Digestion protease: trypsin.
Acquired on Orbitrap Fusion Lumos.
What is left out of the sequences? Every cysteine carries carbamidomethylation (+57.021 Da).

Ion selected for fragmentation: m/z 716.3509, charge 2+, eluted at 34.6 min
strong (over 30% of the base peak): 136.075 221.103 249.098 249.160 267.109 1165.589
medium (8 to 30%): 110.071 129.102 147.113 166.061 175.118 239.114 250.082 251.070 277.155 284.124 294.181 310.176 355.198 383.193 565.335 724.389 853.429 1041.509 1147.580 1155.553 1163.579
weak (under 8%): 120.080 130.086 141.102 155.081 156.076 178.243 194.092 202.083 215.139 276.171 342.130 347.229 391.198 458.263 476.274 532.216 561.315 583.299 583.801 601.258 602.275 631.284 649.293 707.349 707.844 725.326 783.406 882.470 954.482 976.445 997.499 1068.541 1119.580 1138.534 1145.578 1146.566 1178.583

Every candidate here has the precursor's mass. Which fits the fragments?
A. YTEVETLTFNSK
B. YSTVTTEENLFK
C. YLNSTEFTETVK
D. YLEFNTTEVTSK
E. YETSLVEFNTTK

C
Matching the b and y ions to the spectrum gives 2 for A, 3 for B, 10 for C, 3 for D and 1 for E.

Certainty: 0.99
What each peak is: 120.08 [Imm-F] | 129.10 [y1-H2O] | 130.09 [y1-NH3] | 136.08 [Imm-Y] | 147.11 [y1] | 249.16 [a2] | 277.16 [b2] | 347.23 [y3] | 391.20 [b3] | 458.26 [y4-H2O] | 476.27 [y4] | 707.35 [precursor-H2O^2] | 707.84 [precursor-NH3^2] | 724.39 [y6] | 853.43 [y7] | 954.48 [y8] | 1041.51 [y9] | 1138.53 [y10-NH3] | 1155.55 [y10]